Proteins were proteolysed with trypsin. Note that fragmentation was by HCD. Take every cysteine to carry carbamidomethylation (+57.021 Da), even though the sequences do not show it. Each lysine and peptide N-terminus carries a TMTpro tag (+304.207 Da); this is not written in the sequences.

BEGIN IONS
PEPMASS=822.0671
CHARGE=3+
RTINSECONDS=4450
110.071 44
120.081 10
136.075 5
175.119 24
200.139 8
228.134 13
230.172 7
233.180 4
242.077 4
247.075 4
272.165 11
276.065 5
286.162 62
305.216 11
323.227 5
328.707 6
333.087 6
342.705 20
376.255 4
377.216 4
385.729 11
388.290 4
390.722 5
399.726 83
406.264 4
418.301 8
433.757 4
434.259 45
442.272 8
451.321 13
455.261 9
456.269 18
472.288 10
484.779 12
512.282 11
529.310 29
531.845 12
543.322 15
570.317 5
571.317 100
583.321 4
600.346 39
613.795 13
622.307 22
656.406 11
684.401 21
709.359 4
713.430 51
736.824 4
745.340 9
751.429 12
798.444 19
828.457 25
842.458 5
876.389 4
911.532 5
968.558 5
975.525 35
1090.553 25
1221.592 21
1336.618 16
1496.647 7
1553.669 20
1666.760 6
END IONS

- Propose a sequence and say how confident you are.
  EHINLGCDMDFDIAGPSIR
Confidence in the match: 99%

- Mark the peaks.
  110.071 is immonium H, 120.081 is immonium F, 175.119 is y1, 228.134 is y4-NH3(2+), 247.075 is int. DM, 276.065 is int. CD, 286.162 is b2(2+), 305.216 is whole tag, 333.087 is int. GCD, 342.705 is b3(2+), 390.722 is b4-H2O(2+), 399.726 is b4(2+), 406.264 is a1, 434.259 is b1, 455.261 is y4-NH3, 456.269 is b5(2+), 472.288 is y4, 484.779 is b6(2+), 512.282 is y5-NH3, 529.310 is y5, 543.322 is a2, 571.317 is b2, 583.321 is y6-NH3, 600.346 is y6, 613.795 is b8-NH3(2+), 622.307 is b8(2+), 656.406 is a3, 684.401 is b3, 713.430 is y7, 736.824 is b10-NH3(2+), 745.340 is b10(2+), 798.444 is b4, 828.457 is y8, 876.389 is b12(2+), 911.532 is b5, 968.558 is b6, 975.525 is y9, 1090.553 is y10, 1221.592 is y11, 1336.618 is y12, 1496.647 is y13, 1553.669 is y14, 1666.760 is y15

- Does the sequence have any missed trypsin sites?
  Missed cleavages: none.

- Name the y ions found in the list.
  y1, y4, y5, y6, y7, y8, y9, y10, y11, y12, y13, y14 and y15.

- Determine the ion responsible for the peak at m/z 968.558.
  At m/z 968.558 the ion is b6, which denotes the first 6 residues (EHINLG), charge 1+.